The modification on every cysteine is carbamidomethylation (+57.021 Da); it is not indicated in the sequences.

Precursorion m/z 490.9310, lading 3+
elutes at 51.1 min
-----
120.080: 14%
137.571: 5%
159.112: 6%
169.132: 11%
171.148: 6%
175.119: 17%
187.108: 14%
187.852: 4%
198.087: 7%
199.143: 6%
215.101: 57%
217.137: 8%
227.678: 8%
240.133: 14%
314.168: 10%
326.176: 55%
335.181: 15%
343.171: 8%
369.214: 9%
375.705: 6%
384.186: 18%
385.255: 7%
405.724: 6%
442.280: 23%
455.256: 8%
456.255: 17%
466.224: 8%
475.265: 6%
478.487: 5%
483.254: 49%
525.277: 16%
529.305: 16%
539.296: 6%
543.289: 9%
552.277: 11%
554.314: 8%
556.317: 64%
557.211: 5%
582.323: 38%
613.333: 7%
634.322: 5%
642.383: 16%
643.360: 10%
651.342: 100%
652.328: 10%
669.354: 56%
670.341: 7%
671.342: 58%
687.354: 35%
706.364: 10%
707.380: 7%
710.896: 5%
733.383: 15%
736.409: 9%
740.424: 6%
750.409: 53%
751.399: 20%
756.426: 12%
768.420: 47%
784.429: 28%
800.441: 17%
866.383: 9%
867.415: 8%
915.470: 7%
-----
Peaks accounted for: {"y1": 175.119, "b3": 343.171, "y3": 385.255, "y4": 442.280, "b4": 456.255, "b5-H2O": 525.277, "y5-NH3": 539.296, "b5": 543.289, "y5": 556.317, "b6": 671.342, "y6": 687.354, "b7": 784.429, "y7": 800.441, "b8": 915.470}
Candidate peptides:
1. RDALSQLMNGPIR (firm)
PTMs: none; Chemical formula: C61H107N21O19S; Intensity explained: 27%; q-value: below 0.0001; Source protein: Retinoid-inducible serine carboxypeptidase (SCPEP1, Q9HB40); Position in protein: 306-318; Protein's organism: Homo sapiens; Stretches of unproven order: R1-A3, P11-I12

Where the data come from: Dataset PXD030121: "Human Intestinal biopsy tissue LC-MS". Material from Homo sapiens was analysed. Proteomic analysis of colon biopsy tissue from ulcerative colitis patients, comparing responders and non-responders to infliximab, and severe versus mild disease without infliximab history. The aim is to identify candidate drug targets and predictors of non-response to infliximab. Experimental condition: material: colon biopsy tissue; clinical group: severe ulcerative colitis; treatment: none (no infliximab history). Proteolysis was carried out with trypsin. Acquired on Orbitrap Exploris 480 with HCD.